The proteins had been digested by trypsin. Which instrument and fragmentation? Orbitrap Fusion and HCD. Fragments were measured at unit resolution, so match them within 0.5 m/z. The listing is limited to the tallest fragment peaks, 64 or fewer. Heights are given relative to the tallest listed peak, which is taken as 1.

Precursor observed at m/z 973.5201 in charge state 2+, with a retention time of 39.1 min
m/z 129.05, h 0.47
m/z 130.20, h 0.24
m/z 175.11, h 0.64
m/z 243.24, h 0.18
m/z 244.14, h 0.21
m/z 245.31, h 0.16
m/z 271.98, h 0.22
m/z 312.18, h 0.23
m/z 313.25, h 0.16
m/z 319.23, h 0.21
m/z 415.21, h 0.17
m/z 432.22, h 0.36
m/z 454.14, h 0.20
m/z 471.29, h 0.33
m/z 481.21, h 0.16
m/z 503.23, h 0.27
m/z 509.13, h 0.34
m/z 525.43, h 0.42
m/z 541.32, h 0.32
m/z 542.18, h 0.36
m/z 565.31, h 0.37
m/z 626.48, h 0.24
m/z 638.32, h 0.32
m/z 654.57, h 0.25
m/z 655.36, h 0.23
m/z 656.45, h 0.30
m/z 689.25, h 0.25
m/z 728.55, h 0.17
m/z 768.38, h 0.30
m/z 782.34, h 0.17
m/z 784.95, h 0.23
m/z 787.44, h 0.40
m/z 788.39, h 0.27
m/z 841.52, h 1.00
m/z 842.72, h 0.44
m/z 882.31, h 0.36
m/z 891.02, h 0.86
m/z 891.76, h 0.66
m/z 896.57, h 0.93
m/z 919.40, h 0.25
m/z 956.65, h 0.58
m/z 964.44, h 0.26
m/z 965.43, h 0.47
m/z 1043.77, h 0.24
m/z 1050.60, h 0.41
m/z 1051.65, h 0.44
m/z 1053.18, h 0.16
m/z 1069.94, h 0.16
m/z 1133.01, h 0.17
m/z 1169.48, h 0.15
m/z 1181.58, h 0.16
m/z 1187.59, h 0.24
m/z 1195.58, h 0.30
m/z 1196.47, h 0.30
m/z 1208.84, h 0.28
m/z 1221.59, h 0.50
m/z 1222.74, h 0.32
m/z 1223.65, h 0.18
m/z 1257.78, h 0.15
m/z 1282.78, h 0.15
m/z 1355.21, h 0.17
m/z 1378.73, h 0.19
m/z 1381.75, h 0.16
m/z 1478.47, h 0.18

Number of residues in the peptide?
The peptide is 18 residues long.

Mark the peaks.
mz,ion
565.31,y5
1050.60,y10
313.25,b3 +GVR
541.32,b5 +VE
654.57,b6 +L
768.38,b7 +N
896.57,b8 +K
1195.58,b11 +PSD
1282.78,b12 +S
1381.75,b13 +V
841.52,b16²⁺ +GKD
891.02,b17²⁺ +V
129.05,a2
626.48,a6
964.44,p-H2O²⁺

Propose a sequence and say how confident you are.
GVRVELNKPSDSVGKDVF 99%

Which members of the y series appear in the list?
y5 and y10.